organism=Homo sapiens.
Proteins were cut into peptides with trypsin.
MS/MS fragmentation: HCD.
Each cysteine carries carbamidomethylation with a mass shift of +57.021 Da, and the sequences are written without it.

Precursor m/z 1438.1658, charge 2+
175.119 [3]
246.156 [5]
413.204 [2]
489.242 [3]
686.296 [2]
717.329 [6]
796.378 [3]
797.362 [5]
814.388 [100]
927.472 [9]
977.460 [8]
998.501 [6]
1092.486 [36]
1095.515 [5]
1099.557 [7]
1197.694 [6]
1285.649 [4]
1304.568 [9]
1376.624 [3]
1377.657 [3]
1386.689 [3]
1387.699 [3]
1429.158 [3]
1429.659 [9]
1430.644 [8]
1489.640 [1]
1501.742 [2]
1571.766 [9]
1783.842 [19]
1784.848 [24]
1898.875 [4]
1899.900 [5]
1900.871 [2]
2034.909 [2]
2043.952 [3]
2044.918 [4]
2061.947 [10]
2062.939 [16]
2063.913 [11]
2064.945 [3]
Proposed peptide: [Gln->pyro-Glu]-QTLSSGEKYDPDANTWTALPPMNEAR
Confidence in the match: 99%
Modifications: cyclisation to pyroglutamate on the N-terminus | Molecular formula: C124H187N33O44S | Calculated mass: 2874.3130 Da | Precursor mass error: +1.4 ppm | Explained intensity: 88% | Protein's organism: Homo sapiens | Measured neutral mass: 2874.317 Da | Order taken from the database: Q1-S4, S5-E7, P11-D12, A13-N14, P21-M22, N23-E24
Peak assignments:
175.119 [3] [y1]
246.156 [5] [y2]
413.204 [2] [b4]
489.242 [3] [y4]
686.296 [2] [b7]
717.329 [6] [y6]
796.378 [3] [b8-H2O]
797.362 [5] [b8-NH3]
814.388 [100] [b8]
927.472 [9] [y8]
977.460 [8] [b9]
998.501 [6] [y9]
1092.486 [36] [b10]
1095.515 [5] [y19++]
1099.557 [7] [y10]
1197.694 [6] [?]
1285.649 [4] [y11]
1304.568 [9] [b12]
1376.624 [3] [?]
1377.657 [3] [?]
1386.689 [3] [y12]
1387.699 [3] [y12 13C]
1429.158 [3] [precursor-H2O++]
1429.659 [9] [precursor-NH3++]
1430.644 [8] [?]
1489.640 [1] [b14]
1501.742 [2] [?]
1571.766 [9] [y14]
1783.842 [19] [y16]
1784.848 [24] [y16 13C]
1898.875 [4] [y17]
1899.900 [5] [?]
1900.871 [2] [?]
2034.909 [2] [?]
2043.952 [3] [b19-H2O]
2044.918 [4] [b19-NH3]
2061.947 [10] [b19]
2062.939 [16] [b19 13C]
2063.913 [11] [?]
2064.945 [3] [?]